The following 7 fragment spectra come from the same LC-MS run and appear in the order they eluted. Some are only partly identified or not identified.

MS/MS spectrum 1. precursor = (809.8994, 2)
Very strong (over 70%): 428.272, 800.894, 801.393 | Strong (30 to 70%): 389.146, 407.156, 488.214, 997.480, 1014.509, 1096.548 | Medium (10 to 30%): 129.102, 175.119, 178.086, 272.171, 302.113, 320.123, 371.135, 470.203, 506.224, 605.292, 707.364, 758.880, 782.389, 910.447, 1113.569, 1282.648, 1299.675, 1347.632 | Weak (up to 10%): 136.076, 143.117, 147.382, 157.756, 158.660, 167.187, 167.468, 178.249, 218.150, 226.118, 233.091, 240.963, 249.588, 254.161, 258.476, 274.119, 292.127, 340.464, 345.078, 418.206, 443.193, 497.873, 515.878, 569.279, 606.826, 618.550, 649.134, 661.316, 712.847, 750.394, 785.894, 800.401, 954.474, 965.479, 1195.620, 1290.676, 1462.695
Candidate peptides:
* [+42.0106]-YNSVVSGAQQDRPR (confidence 0.90)
Bond coverage: 8 of 13
Ions assigned:
136.08  imm Y
175.12  y1
178.09  a1
254.16  y2-H2O
272.17  y2
292.13  a2
302.11  b2-H2O
320.12  b2
389.15  b3-H2O
407.16  b3
428.27  y3
488.21  b4-H2O
506.22  b4
605.29  b5
606.83  y11^2
707.36  y13^2
782.39  y6-NH3
800.89  precursor-H2O^2
801.39  precursor-NH3^2
910.45  y8-NH3
997.48  y9-NH3
1014.51  y9
1096.55  y10-NH3
1113.57  y10
1195.62  y11-NH3
1282.65  y12-NH3
1299.68  y12
1347.63  b12

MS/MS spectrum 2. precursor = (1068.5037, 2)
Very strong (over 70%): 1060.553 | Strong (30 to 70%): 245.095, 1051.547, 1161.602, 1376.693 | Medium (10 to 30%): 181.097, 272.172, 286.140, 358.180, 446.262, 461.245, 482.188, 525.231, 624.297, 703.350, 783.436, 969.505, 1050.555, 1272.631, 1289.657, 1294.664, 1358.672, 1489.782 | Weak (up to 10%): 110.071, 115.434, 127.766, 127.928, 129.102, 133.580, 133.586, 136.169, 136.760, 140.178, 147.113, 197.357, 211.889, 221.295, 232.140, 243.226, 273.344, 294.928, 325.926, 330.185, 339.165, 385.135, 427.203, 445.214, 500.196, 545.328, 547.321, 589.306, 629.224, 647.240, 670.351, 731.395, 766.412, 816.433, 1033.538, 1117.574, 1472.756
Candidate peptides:
* EGTDPM[+15.9949]LSQTPFINQQTGR (confidence 0.99)
Bond coverage: 11 of 18
Ions assigned:
232.14  y2
245.10  PM[+15.9949] internal
358.18  PM[+15.9949]L internal
385.14  b4-H2O
445.21  PM[+15.9949]LS internal
461.25  y4
482.19  b5-H2O
500.20  b5
589.31  y5
629.22  b6-H2O
647.24  b6
703.35  y6
816.43  y7
1060.55  y9
1161.60  y10
1272.63  y11-NH3
1289.66  y11
1358.67  y12-H2O
1376.69  y12
1472.76  y13-NH3
1489.78  y13

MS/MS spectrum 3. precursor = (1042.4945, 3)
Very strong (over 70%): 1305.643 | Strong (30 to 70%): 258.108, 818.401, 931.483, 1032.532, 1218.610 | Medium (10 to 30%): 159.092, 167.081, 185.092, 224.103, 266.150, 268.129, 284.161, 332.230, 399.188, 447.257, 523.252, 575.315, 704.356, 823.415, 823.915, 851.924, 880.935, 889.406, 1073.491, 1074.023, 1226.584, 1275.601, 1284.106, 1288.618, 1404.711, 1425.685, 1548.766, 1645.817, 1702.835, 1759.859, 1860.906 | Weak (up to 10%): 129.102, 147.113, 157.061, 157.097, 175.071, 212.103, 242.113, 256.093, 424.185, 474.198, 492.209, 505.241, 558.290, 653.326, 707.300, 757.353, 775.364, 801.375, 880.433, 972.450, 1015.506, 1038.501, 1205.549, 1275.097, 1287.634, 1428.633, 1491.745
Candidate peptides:
* SSTPSVN[+0.9840]GTFANATGGPGSVSWTLNEQDSKK (confidence 0.60)
Ions assigned:
129.10  y1-H2O
147.11  y1
157.06  b2-H2O
159.09  imm W
175.07  b2
258.11  b3-H2O
1038.50  y20^2
1074.02  y21^2
1226.58  y24^2
1275.10  y25-H2O^2
1275.60  y25-NH3^2
1284.11  y25^2
1425.69  y28^2

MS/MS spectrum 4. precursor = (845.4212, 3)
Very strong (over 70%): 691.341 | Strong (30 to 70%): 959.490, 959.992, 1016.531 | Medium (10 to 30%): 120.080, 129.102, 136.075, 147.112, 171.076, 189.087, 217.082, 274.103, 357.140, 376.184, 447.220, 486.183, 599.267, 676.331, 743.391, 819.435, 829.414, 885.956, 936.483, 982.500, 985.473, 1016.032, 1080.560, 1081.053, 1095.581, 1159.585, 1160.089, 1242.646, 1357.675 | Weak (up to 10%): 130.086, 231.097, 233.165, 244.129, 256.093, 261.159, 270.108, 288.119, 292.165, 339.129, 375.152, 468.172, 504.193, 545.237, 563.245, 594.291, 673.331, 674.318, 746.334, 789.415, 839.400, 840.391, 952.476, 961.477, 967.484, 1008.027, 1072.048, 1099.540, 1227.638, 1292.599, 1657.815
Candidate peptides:
* FIVDKGNTKYSTLDGMLC[+57.0215]DINK selected as M+2 (confidence 0.40)
Ions assigned:
120.08  imm F
130.09  y1-NH3
136.08  imm Y
147.11  y1
233.17  a2
244.13  y2-NH3
261.16  b2
447.22  y7^2
829.41  y14^2
885.96  b16^2
1657.82  y14

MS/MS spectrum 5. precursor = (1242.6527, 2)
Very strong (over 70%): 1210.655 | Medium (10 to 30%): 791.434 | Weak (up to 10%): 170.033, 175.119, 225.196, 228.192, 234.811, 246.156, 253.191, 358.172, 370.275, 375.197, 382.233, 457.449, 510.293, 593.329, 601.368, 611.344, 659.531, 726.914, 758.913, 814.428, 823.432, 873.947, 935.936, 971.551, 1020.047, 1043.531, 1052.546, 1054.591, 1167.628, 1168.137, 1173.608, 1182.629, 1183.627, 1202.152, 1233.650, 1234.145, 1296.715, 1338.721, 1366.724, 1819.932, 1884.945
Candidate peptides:
* [+26.0157]-LLEQTLDERLEM[+15.9949]AGIEIIEAR (confidence 0.85)
Bond coverage: 12 of 20
Ions assigned:
175.12  y1
225.20  a2
246.16  y2
253.19  b2
358.17  y3-NH3
375.20  y3
382.23  b3
510.29  b4
593.33  b5-H2O
601.37  y5
611.34  b5
726.91  y13-CH4SO^2
758.91  y13^2
791.43  y14-CH4SO^2
814.43  y14-H2O^2
823.43  y14^2
971.55  y9
1043.53  y18-NH3^2
1054.59  y10-CH4SO
1183.63  y11-CH4SO
1210.66  precursor-CH4SO^2
1233.65  precursor-H2O^2
1234.15  precursor-NH3^2
1296.72  y12-CH4SO
1338.72  a11
1366.72  b11
1819.93  b16-CH4SO

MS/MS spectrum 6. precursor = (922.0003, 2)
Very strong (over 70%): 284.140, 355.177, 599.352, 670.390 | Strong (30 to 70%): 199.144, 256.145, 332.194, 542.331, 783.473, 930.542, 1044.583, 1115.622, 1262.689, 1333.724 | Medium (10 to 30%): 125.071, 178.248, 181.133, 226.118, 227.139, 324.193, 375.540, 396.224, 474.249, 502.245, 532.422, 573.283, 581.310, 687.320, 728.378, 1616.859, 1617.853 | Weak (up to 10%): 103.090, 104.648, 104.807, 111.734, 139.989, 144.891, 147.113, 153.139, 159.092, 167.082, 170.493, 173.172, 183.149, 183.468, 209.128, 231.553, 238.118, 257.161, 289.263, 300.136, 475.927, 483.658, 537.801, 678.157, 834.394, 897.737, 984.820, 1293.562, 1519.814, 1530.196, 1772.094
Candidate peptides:
* [+42.0106]-ALPWAFANFIAGPIGQK (confidence 0.85)
Bond coverage: 13 of 16
Ions assigned:
147.11  y1
159.09  imm W
199.14  a2
209.13  b2-H2O
226.12  AGP internal
227.14  b2
256.15  PW-CO internal
257.16  y2-H2O
284.14  PW internal
324.19  b3
332.19  y3
355.18  PWA internal
396.22  PIGQ internal
502.25  PWAF internal
542.33  y5
573.28  PWAFA internal
581.31  b5
599.35  y6
670.39  y7
728.38  b6
783.47  y8
930.54  y9
1044.58  y10
1115.62  y11
1262.69  y12
1333.72  y13
1519.81  y14
1616.86  y15
1617.85  y15 iso1

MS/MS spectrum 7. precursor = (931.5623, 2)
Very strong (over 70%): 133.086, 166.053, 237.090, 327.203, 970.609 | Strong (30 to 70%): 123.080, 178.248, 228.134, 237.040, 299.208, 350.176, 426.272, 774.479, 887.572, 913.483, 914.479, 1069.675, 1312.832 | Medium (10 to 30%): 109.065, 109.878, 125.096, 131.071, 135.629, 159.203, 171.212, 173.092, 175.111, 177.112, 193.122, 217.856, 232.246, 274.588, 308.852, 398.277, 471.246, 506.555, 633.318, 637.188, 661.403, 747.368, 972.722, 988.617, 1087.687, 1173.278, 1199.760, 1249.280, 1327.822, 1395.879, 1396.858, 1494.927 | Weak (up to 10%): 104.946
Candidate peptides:
* GGIVVPVIHTLLLTVLAM[+15.9949] (confidence 0.90)
Bond coverage: 8 of 17
Ions assigned:
166.05  y1
173.09  y2-CH4SO
228.13  b3
237.09  y2
299.21  a4
327.20  b4
350.18  y3
398.28  a5
426.27  b5
661.40  y12-H2O^2
1199.76  b12
1312.83  b13
1395.88  b14-H2O
1494.93  b15-H2O

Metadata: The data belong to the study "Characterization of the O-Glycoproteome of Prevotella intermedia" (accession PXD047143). The origin of the sample is Prevotella intermedia ATCC 25611 = DSM 20706. Cells lysed and fractionated; SDS-PAGE into 12 gel segments, in-gel trypsin digestion; Dionex UHPLC with Orbitrap Fusion Lumos, FAIMS, HCD/CID/ETD/EThcD. The sample: strain: ATCC 25611. The proteins were cleaved with trypsin. The mass spectrometer used for acquisition was Orbitrap Fusion Lumos.